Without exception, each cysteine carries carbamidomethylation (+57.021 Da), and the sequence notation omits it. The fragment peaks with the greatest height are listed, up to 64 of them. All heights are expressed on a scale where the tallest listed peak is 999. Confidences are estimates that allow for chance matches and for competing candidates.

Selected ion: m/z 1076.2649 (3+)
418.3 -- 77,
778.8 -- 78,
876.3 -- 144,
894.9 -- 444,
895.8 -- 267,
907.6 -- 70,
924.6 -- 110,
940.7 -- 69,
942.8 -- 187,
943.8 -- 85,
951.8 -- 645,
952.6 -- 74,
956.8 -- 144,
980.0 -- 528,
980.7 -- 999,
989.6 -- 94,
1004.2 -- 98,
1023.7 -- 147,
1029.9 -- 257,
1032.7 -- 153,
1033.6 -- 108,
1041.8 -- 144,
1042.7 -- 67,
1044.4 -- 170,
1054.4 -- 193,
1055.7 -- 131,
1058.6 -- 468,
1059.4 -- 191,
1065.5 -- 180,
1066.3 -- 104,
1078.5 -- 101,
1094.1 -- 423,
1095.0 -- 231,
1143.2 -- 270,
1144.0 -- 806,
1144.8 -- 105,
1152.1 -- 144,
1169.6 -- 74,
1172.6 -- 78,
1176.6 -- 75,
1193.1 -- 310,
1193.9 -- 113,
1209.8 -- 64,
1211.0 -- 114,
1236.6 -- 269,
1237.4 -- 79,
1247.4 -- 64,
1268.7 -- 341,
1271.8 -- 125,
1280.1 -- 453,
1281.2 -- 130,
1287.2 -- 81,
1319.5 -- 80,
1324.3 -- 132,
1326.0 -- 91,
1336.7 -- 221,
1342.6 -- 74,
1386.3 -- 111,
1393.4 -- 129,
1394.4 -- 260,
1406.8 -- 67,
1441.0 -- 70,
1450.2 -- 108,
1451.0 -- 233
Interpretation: SGAIINLSSVVGAVGNPGQANYVATKAGVIGLTK 0.90
Formula: C142H240N40O45
Protein: 3-oxoacyl-[acyl-carrier-protein] reductase FabG (fabG, P0A0H9)
Measured neutral mass: 3225.773 Da
Interpreted peaks:
418.3 → y4
1058.6 → y11
894.9 → y18 2+
951.8 → y19 2+ +N
980.0 → y20 2+ +G
1029.9 → y21 2+ +V
1065.5 → y22 2+ +A
1143.2 → y24 2+ +VG
1193.1 → y25 2+ +V
1236.6 → y26 2+ +S
1280.1 → y27 2+ +S
1336.7 → y28 2+ +L
1393.4 → y29 2+ +N
1450.2 → y30 2+ +I
1169.6 → b13
1268.7 → b14 +V
1441.0 → y30-H2O 2+
924.6 → b10-H2O
1023.7 → b11-H2O
942.8 → y19-H2O 2+ or b10

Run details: The sample is from Staphylococcus aureus. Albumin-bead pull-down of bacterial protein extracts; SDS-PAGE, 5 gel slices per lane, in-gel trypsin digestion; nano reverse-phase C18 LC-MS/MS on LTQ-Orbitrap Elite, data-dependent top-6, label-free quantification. The sample: genotype: wild type; treatment: albumin bait; extract: albumin pull-down. The proteins had been digested by trypsin. Which instrument and fragmentation? LTQ Orbitrap Elite and CID. MS2 resolution: low (0.5 m/z tolerance).